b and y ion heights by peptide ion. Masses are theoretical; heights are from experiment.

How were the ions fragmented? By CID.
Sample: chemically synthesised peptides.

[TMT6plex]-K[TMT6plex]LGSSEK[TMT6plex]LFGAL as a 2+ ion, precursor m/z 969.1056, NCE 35
587.428: 24 [b1]
700.512: 10 [b2]
709.453: 37 [b7 2+]
757.534: 4 [b3]
765.995: 72 [b8 2+]
839.529: 54 [b9 2+]
844.566: 3 [b4]
868.040: 71 [b10 2+]
877.571: 18 [y6]
903.558: 100 [b11 2+]
931.598: 4 [b5]
1006.613: 4 [y7]
1060.640: 17 [b6]
1093.646: 5 [y8]
1180.677: 4 [y9]
1237.699: 16 [y10]
1350.783: 19 [y11]
1417.898: 2 [b7]
1530.982: 1 [b8]

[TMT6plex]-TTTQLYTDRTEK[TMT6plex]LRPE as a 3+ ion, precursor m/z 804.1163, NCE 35
245.113: 1 [y2]
331.218: 4 [b1]
432.266: 2 [b2]
436.282: 2 [y5 2+]
514.298: 4 [y4]
533.313: 2 [b3]
551.327: 4 [y7 2+]
629.377: 100 [y8 2+]
655.351: 19 [b9 2+]
661.372: 11 [b4]
686.891: 5 [y9 2+]
705.875: 4 [b10 2+]
737.415: 7 [y10 2+]
770.396: 36 [b11 2+]
774.456: 18 [b5]
871.556: 28 [y5]
875.488: 6 [y12 2+]
937.519: 7 [b6]
939.518: 2 [y13 2+]
949.025: 4 [b12 2+]
990.042: 4 [y14 2+]
1000.599: 8 [y6]
1005.567: 8 [b13 2+]
1038.567: 4 [b7]
1040.565: 18 [y15 2+]
1083.618: 5 [b14 2+]
1101.646: 10 [y7]
1132.144: 1 [b15 2+]
1153.594: 39 [b8]
1257.748: 4 [y8]
1539.785: 1 [b11]

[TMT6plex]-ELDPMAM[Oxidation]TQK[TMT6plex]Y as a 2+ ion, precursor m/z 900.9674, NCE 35
359.213: 7 [b1]
472.297: 7 [b2]
539.339: 3 [y2]
587.324: 100 [b3]
768.445: 3 [y4]
810.430: 17 [b10 2+]
1214.611: 62 [y8]
1329.638: 3 [y9]

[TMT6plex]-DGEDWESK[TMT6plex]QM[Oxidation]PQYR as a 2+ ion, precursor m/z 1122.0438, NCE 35
345.197: 4 [b1]
402.219: 1 [b2]
531.261: 6 [b3]
563.294: 10 [y4]
641.842: 2 [y8 2+]
646.288: 54 [b4]
710.329: 2 [y5]
767.383: 33 [b9 2+]
799.403: 28 [y10 2+]
832.367: 4 [b5]
838.388: 2 [y6]
856.917: 6 [y11 2+]
889.427: 1 [b11 2+]
921.438: 1 [y12 2+]
949.949: 100 [y13 2+]
953.456: 2 [b12 2+]
961.410: 19 [b6]
1034.988: 3 [b13 2+]
1048.442: 5 [b7]
1195.646: 2 [y7]
1282.677: 10 [y8]
1405.700: 4 [b8]
1411.720: 1 [y9]
1533.759: 29 [b9]
1597.799: 30 [y10]
1680.794: 6 [b10]
1712.826: 3 [y11]
1841.869: 1 [y12]
1898.890: 7 [y13]

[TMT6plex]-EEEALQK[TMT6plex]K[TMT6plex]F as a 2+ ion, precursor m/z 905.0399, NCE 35
359.213: 15 [b1]
488.255: 27 [b2]
504.834: 4 [y4 2+]
523.344: 23 [y2]
561.376: 6 [y5 2+]
596.895: 26 [y6 2+]
617.298: 42 [b3]
643.871: 16 [b7 2+]
661.416: 25 [y7 2+]
688.335: 38 [b4]
725.937: 33 [y8 2+]
801.419: 31 [b5]
822.500: 100 [b8 2+]
880.602: 37 [y3]
929.478: 24 [b6]
1008.661: 31 [y4]
1121.745: 29 [y5]
1192.782: 42 [y6]
1286.736: 21 [b7]
1321.824: 23 [y7]
1450.867: 17 [y8]

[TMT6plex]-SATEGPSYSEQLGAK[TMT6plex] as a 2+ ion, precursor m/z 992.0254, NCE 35
317.202: 8 [b1]
376.276: 18 [y1]
388.239: 14 [b2]
447.313: 9 [y2]
489.287: 19 [b3]
504.334: 39 [y3]
617.418: 28 [y4]
618.330: 63 [b4]
675.351: 30 [b5]
745.477: 19 [y5]
772.404: 2 [b6]
859.436: 14 [b7]
874.520: 15 [y6]
961.552: 44 [y7]
1022.499: 15 [b8]
1109.531: 12 [b9]
1124.615: 19 [y8]
1211.647: 8 [y9]
1238.574: 27 [b10]
1308.700: 43 [y10]
1365.721: 100 [y11]
1366.632: 37 [b11]
1479.716: 25 [b12]
1494.764: 18 [y12]
1536.738: 12 [b13]
1595.811: 16 [y13]
1607.775: 19 [b14]
1666.849: 9 [y14]

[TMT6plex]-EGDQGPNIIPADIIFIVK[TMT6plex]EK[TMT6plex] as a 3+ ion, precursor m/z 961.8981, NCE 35
359.213: 5 [b1]
376.276: 18 [y1]
416.234: 4 [b2]
431.792: 3 [y3 2+]
481.326: 5 [y4 2+]
505.318: 17 [y2]
531.261: 63 [b3]
537.868: 8 [y5 2+]
611.402: 16 [y6 2+]
659.320: 22 [b4]
667.944: 14 [y7 2+]
716.341: 26 [b5]
724.486: 35 [y8 2+]
782.000: 8 [y9 2+]
813.394: 2 [b6]
817.518: 2 [y10 2+]
862.576: 43 [y3]
866.045: 84 [y11 2+]
922.587: 24 [y12 2+]
927.437: 34 [b7]
961.645: 1 [y4]
979.129: 3 [y13 2+]
1036.150: 1 [y14 2+]
1040.521: 45 [b8]
1074.729: 29 [y5]
1084.677: 6 [y15 2+]
1113.187: 13 [y16 2+]
1153.605: 100 [b9]
1177.217: 27 [y17 2+]
1190.188: 28 [b18 2+]
1221.797: 39 [y6]
1234.730: 2 [y18 2+]
1254.709: 28 [b19 2+]
1263.241: 9 [y19 2+]
1321.695: 4 [b11]
1334.881: 16 [y7]
1436.722: 13 [b12]
1447.965: 4 [y8]
1549.806: 4 [b13]
1562.992: 3 [y9]
1634.029: 2 [y10]
1662.890: 4 [b14]
1731.082: 40 [y11]
1809.958: 2 [b15]
1844.166: 4 [y12]
1923.042: 1 [b16]

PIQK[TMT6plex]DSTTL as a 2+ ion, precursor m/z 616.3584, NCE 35
211.144: 5 [b2]
233.150: 7 [y2]
334.197: 3 [y3]
339.203: 12 [b3]
348.734: 12 [b4 2+]
406.247: 30 [b5 2+]
421.229: 4 [y4]
447.261: 4 [y6 2+]
449.763: 9 [b6 2+]
500.287: 32 [b7 2+]
511.290: 20 [y7 2+]
536.256: 9 [y5]
550.811: 100 [b8 2+]
567.832: 15 [y8 2+]
696.461: 19 [b4]
811.488: 19 [b5]
893.514: 17 [y6]
898.520: 11 [b6]
999.567: 10 [b7]
1021.573: 22 [y7]
1134.657: 1 [y8]

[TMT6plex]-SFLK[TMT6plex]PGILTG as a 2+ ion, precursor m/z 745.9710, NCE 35
317.202: 6 [b1]
464.271: 14 [b2]
516.336: 1 [b5 2+]
544.847: 35 [b6 2+]
557.329: 22 [y6]
577.355: 13 [b3]
587.873: 60 [y9 2+]
601.389: 88 [b7 2+]
657.931: 100 [b8 2+]
708.455: 44 [b9 2+]
914.587: 17 [y7]
934.613: 55 [b4]
1027.671: 7 [y8]
1088.687: 2 [b6]
1174.740: 8 [y9]
1201.771: 4 [b7]
1314.855: 2 [b8]

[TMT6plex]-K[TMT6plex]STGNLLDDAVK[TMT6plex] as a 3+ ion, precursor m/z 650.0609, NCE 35
294.218: 1 [b1 2+]
337.734: 2 [b2 2+]
376.276: 28 [y1]
388.258: 4 [b3 2+]
416.768: 3 [b4 2+]
473.790: 37 [b5 2+]
475.344: 23 [y2]
501.805: 8 [y7 2+]
530.332: 64 [b6 2+]
546.381: 46 [y3]
558.827: 1 [y8 2+]
587.428: 60 [b1]
637.861: 6 [y10 2+]
661.408: 29 [y4]
701.901: 100 [b9 2+]
737.419: 40 [b10 2+]
775.508: 3 [b3]
776.435: 35 [y5]
786.953: 25 [b11 2+]
832.529: 1 [b4]
889.519: 14 [y6]
946.572: 3 [b5]
1002.603: 3 [y7]
1059.656: 2 [b6]
1173.668: 1 [y9]

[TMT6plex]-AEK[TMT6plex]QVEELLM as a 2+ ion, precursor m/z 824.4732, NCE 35
430.250: 2 [b2]
507.821: 4 [b5 2+]
572.342: 13 [b6 2+]
636.864: 43 [b7 2+]
693.406: 100 [b8 2+]
749.948: 61 [b9 2+]
787.508: 1 [b3]
915.566: 1 [b4]
1014.635: 2 [b5]
1143.677: 1 [b6]
1218.697: 1 [y8]
1272.720: 1 [b7]

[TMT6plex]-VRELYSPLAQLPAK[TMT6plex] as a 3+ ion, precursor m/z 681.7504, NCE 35
272.686: 7 [y3 2+]
329.239: 2 [b1]
376.276: 8 [y1]
447.313: 5 [y2]
489.285: 2 [b6 2+]
533.845: 1 [y8 2+]
544.366: 100 [y3]
594.353: 10 [b8 2+]
629.871: 15 [b9 2+]
657.450: 10 [y4]
658.892: 3 [y10 2+]
693.901: 57 [b10 2+]
750.443: 86 [b11 2+]
785.508: 4 [y5]
798.969: 2 [b12 2+]
834.488: 2 [b13 2+]
856.545: 3 [y6]
890.530: 1 [b5]
977.562: 2 [b6]
1187.699: 2 [b8]
1258.736: 3 [b9]
1386.794: 2 [b10]
1499.878: 3 [b11]

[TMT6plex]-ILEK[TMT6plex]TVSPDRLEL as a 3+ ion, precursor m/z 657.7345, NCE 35
343.254: 25 [b1]
456.338: 12 [b2]
471.823: 21 [b4 2+]
522.347: 50 [b5 2+]
530.330: 75 [y4]
571.881: 58 [b6 2+]
585.381: 29 [b3]
615.397: 88 [b7 2+]
693.911: 50 [y10 2+]
721.437: 92 [b9 2+]
742.409: 21 [y6]
758.433: 33 [y11 2+]
799.488: 4 [b10 2+]
814.975: 100 [y12 2+]
829.441: 50 [y7]
928.510: 12 [y8]
1029.557: 12 [y9]

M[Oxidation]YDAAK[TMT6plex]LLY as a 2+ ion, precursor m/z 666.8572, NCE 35
295.165: 2 [y2]
311.106: 2 [b2]
408.249: 2 [y3]
426.133: 2 [b3]
463.236: 5 [b6 2+]
497.170: 4 [b4]
519.778: 29 [b7 2+]
568.207: 3 [b5]
576.320: 100 [b8 2+]
765.507: 5 [y4]
836.544: 4 [y5]
907.581: 2 [y6]
925.465: 5 [b6]
1022.608: 2 [y7]
1038.549: 5 [b7]